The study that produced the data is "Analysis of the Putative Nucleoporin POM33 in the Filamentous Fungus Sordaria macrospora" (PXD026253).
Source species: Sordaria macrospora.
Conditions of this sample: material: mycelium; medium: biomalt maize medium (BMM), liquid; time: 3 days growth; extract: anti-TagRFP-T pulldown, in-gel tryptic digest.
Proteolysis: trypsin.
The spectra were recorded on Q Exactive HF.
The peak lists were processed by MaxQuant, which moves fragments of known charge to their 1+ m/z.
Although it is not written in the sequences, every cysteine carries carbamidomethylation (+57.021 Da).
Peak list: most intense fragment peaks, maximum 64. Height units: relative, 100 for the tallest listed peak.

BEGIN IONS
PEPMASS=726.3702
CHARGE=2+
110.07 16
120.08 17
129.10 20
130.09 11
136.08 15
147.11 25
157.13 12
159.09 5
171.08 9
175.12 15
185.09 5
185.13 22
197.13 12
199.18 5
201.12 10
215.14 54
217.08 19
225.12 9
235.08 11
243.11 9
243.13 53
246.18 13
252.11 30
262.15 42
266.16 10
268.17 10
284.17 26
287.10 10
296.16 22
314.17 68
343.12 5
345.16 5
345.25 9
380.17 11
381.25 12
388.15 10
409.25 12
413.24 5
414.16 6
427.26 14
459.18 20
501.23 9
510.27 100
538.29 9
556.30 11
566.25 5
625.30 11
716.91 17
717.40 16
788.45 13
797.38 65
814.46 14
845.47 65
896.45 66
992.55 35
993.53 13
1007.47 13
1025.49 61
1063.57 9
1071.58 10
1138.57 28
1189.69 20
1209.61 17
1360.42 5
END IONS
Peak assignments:
147.11  y1
284.17  y2
510.27  y4
625.30  y5
797.38  y7
896.45  y8
1025.49  y9
1138.57  y10
1209.61  y11
243.13  b2
314.17  b3
427.26  b4
556.30  b5
129.10  y1-H2O
130.09  y1-NH3
266.16  y2-H2O
1007.47  y9-H2O
225.12  b2-H2O
296.16  b3-H2O
409.25  b4-H2O
538.29  b5-H2O
215.14  a2
157.13  internal LA-CO
185.13  internal LA
217.08  internal TD
413.24  internal ALEV
110.07  imm. H
Best match: ELALEVATDPEHK (confidence 99%)
PTMs: none; Elemental formula: C63H102N16O23; Monoisotopic mass: 1450.7304 Da; Backbone bonds with an ion: 9 of 12; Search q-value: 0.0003; Source protein: Coatomer subunit beta' (SMACR_03013, A0A8S8ZFS9); Protein's organism: Sordaria macrospora; Neutral mass: 1450.726 Da